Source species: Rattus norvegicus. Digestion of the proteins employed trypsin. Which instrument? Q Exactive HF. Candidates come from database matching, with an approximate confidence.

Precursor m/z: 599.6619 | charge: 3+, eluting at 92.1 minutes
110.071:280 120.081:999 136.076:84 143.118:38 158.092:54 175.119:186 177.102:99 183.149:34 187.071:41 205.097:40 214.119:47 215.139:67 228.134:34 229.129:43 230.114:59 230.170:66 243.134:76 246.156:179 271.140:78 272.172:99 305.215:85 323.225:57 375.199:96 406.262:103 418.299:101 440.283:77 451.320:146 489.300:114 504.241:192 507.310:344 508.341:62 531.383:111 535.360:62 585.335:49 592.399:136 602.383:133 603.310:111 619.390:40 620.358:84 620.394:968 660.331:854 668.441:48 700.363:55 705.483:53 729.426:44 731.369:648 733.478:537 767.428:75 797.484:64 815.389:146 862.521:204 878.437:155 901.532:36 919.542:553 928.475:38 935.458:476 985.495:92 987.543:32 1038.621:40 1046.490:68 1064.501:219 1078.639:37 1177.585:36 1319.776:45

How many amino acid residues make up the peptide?
A total of 14 residues.

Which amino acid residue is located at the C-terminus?
Arginine, symbol R.

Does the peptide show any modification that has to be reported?
Yes. Modification entry: a TMTpro tag on the N-terminus.

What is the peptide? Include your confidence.
[TMTpro]-TTLLEGFAGVEEAR
Conf.: very strong
Also possible: none found

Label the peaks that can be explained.
* 175.119 = y1+
* 246.156 = y2+
* 375.199 = y3+
* 504.241 = y4+
* 603.310 = y5+
* 660.331 = y6+
* 731.369 = y7+
* 878.437 = y8+
* 935.458 = y9+
* 1064.501 = y10+
* 1177.585 = y11+
* 406.262 = b1+
* 507.310 = b2+
* 620.394 = b3+
* 733.478 = b4+
* 862.521 = b5+
* 919.542 = b6+
* 158.092 = y1-NH3+
* 229.129 = y2-NH3+
* 1046.490 = y10-H2O+
* 489.300 = b2-H2O+
* 602.383 = b3-H2O+
* 901.532 = b6-H2O+
* 592.399 = a3+
* 705.483 = a4+
* 177.102 = internal GF-CO
* 187.071 = internal EG
* 205.097 = internal GF
* 215.139 = internal TL
* 228.134 = internal AGV
* 243.134 = internal LE
* 120.081 = imm F
* 305.215 = tag ion

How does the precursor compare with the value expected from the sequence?
Since the calculated m/z is 599.6620, the error works out to -0.1 ppm.

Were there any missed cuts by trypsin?
There are none.

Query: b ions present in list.
b1, b2, b3, b4, b5 and b6.

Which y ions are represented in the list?
y1, y2, y3, y4, y5, y6, y7, y8, y9, y10 and y11.